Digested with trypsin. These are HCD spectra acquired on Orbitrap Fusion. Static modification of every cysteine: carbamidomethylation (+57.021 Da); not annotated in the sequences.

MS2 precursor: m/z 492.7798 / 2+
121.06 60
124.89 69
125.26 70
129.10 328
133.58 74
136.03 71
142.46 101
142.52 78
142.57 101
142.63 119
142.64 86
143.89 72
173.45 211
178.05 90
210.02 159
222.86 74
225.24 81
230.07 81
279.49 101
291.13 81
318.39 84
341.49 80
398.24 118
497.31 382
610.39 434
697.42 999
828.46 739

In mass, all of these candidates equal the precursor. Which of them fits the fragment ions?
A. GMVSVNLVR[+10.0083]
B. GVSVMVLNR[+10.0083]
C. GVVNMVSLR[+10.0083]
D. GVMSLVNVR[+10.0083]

D
Count of matched b and y ions: 2 for A, 1 for B, 1 for C and 5 for D.

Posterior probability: 99%
Labelled peaks: 697.42: y_6, 828.46: y_7, 610.39: y_5, 497.31: y_4, 129.10: a_2, 398.24: y_3